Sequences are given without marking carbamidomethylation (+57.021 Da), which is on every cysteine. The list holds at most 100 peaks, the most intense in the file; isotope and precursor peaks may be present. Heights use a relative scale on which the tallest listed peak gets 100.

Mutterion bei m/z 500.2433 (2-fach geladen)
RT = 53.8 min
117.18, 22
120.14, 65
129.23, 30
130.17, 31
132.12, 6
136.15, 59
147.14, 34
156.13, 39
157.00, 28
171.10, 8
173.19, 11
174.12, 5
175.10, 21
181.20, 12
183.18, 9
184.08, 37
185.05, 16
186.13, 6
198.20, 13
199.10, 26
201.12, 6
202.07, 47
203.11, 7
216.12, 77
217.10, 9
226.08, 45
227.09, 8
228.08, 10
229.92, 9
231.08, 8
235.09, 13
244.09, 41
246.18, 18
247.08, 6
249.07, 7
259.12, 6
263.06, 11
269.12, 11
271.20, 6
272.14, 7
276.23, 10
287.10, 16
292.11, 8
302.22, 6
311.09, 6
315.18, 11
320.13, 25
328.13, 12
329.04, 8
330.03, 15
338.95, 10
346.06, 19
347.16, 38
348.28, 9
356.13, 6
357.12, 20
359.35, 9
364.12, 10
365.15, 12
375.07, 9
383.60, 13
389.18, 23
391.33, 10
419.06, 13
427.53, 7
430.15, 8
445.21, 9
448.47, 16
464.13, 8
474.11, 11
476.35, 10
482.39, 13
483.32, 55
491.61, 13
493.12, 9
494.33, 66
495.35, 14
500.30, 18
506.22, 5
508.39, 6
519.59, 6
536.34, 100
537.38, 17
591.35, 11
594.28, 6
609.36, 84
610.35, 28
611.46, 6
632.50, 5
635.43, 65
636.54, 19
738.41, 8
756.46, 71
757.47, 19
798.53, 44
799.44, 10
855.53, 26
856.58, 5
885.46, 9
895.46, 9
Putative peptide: NEFDFTVK (almost certain, 99%)
Elemental formula: C46H66N10O15; From protein: Hopanoid biosynthesis associated radical SAM protein HpnJ (hpnJ, A0A1S1P5S0); Protein's organism: Methylorubrum extorquens; Measured neutral mass: 998.472 Da
Explained peaks: imm F at 120.14 | y1 at 147.14 | a2 at 216.12 | b2-H2O at 226.08 | b2 at 244.09 | y2 at 246.18 | y3 at 347.16 | b3 at 391.33 | y4-H2O at 476.35 | y4 at 494.33 | y4 iso1 at 495.35 | b4 at 506.22 | y5-H2O at 591.35 | y5 at 609.36 | y5 iso1 at 610.35 | y6-H2O at 738.41 | y6 at 756.46 | y6 iso1 at 757.47 | y7 at 885.46

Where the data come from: In terms of species, the sample is from Methylorubrum extorquens PA1. Sample details: strain: PA1; material: bacterial cells. Proteins were subjected to digestion with trypsin. Mass spectrometer Orbitrap Fusion, fragmentation HCD. The fragment scans are low resolution (about ±0.5 m/z).